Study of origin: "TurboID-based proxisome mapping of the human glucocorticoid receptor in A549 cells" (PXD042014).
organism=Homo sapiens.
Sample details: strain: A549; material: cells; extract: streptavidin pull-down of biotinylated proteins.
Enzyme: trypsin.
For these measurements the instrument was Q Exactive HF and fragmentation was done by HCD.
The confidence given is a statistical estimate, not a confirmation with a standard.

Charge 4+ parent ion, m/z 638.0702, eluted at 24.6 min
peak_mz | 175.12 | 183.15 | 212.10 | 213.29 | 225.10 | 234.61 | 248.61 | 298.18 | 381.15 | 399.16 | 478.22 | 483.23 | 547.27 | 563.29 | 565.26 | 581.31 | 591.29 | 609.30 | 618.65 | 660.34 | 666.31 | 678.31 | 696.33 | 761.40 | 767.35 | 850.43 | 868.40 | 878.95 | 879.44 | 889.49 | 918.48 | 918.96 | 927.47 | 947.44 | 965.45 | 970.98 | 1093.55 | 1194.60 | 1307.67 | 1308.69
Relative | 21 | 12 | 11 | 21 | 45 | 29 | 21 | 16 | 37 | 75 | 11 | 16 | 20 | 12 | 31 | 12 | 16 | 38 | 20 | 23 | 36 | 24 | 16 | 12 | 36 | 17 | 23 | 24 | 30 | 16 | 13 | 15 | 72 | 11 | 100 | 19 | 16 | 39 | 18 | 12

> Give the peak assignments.
  175.12 y1
  565.26 y5
  666.31 y6
  767.35 y7
  868.40 y8
  965.45 y9
  483.23 y9^2+
  1093.55 y10
  1194.60 y11
  1307.67 y12
  850.43 y16^2+
  878.95 y17^2+
  927.47 y18^2+
  618.65 y18^3+
  970.98 y19^2+
  225.10 b2
  399.16 b4
  248.61 b5^2+
  609.30 b6
  696.33 b7
  947.44 y9-H2O
  918.96 y18-NH3^2+
  381.15 b4-H2O
  591.29 b6-H2O
  581.31 a6
  212.10 internal PGG
  298.18 internal SPL
  547.27 internal PGGPTH
  879.44 y17^2+ isotope

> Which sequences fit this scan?
HSSSPLSPGGPTHLTKPTTTSSSER
Probability: 99%

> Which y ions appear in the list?
y1, y5, y6, y7, y8, y9, y10, y11, y12, y16, y17, y18 and y19.

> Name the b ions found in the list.
b2, b4, b5, b6 and b7.

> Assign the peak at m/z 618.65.
Assignment for m/z 618.65: y18^3+, i.e. the last 18 residues (PGGPTHLTKPTTTSSSER), charge 3+.